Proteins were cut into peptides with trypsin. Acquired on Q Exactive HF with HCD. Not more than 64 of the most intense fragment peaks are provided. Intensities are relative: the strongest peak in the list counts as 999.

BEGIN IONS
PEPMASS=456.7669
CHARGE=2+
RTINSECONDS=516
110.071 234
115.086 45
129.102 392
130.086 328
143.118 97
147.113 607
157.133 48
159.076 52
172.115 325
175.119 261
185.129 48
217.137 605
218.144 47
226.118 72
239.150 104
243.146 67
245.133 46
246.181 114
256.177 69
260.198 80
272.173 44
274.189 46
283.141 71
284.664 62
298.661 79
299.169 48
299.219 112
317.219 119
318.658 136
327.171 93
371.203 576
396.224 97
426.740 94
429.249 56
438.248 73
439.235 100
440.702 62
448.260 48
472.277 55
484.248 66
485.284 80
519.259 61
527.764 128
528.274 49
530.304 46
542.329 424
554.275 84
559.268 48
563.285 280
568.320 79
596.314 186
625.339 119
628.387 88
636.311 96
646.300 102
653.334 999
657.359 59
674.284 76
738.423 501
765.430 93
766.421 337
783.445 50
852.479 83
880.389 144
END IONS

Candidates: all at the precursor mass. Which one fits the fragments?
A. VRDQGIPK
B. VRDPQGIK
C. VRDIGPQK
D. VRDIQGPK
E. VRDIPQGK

VRDPQGIK, option B. Match counts for b and y ions: 6 for A, 12 for B, 7 for C, 7 for D and 7 for E.

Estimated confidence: 95%
Interpreted peaks:
147.11: y1
260.20: y2
317.22: y3
542.33: y5
657.36: y6
256.18: b2
371.20: b3
596.31: b5
298.66: b5 2+
653.33: b6
327.17: b6 2+
766.42: b7
129.10: y1-H2O
130.09: y1-NH3
239.15: b2-NH3
226.12: b4-NH3 2+
636.31: b6-NH3
318.66: b6-NH3 2+
568.32: a5
625.34: a6
738.42: a7
283.14: internal PQG
299.17: internal QGI
396.22: internal PQGI